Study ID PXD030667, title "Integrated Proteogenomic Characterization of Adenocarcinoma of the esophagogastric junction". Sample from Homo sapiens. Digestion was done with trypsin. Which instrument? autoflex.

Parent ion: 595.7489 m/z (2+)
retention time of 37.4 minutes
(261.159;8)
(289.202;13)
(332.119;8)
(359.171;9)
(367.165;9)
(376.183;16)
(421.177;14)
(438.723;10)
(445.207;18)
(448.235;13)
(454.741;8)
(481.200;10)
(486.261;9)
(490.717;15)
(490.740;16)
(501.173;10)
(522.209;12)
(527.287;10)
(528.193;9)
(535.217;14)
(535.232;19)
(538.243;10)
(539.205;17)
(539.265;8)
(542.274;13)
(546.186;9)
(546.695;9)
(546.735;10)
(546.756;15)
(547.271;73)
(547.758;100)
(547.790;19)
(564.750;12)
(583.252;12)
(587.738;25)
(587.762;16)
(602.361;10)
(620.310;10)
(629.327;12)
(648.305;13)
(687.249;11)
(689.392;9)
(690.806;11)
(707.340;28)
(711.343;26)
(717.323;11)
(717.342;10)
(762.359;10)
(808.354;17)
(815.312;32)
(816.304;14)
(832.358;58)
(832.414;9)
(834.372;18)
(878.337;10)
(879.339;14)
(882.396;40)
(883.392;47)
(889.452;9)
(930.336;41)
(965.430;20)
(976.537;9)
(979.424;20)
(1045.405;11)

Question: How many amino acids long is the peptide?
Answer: The peptide is 9 residues long.

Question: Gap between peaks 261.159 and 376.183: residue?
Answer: It works out to 115.024, which fits aspartate (D) (residue mass 115.027).

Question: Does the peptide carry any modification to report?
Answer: Yes, report phosphorylation on S4 and carbamidomethylation on C6.

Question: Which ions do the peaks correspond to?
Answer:
y4 535.23
y5 648.31
y6 815.31
y8++ 539.21
b2 261.16
b3 376.18
b6 816.30
b7 930.34
y6-H3PO4 717.34
y6-H3PO4++ 359.17
y8-H3PO4 979.42
b4-H3PO4 445.21
b7-H3PO4 832.36
precursor-H3PO4++ 546.76

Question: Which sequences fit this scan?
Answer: LFDS[Phospho]IC[Carbamidomethyl]NNK
ID confidence: 99%
Runners-up: none found